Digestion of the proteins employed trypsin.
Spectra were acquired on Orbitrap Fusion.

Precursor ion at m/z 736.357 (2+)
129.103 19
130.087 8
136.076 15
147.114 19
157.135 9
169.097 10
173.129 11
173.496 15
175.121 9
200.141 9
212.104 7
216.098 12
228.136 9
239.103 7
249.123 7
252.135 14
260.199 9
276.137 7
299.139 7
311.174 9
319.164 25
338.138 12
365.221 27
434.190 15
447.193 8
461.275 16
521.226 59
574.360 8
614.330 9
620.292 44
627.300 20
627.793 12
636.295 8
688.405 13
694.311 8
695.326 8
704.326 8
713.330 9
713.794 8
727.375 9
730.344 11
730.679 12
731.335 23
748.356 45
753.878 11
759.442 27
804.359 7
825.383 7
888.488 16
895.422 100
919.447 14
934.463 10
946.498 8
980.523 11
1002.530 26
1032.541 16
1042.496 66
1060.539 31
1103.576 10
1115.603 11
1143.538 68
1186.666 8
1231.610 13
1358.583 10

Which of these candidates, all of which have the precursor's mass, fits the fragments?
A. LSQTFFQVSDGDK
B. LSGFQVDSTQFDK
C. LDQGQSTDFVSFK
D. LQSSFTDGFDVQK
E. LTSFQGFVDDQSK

Option A: LSQTFFQVSDGDK. The b and y ions that match come to 10 for A, 2 for B, 2 for C, 2 for D and 2 for E.

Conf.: 99%
Labelled peaks:
129.103  y1-H2O
130.087  y1-NH3
147.114  y1
173.129  a2
200.141  int. QV-CO
216.098  int. SQ
228.136  int. QV
249.123  int. TF
276.137  int. FQ
311.174  b3-H2O
319.164  y3
434.190  y4
521.226  y5
620.292  y6
627.300  y11-H2O++
627.793  y11-NH3++
636.295  y11++
730.344  y7-H2O
731.335  y7-NH3
748.356  y7
895.422  y8
934.463  b8-NH3
1042.496  y9
1143.538  y10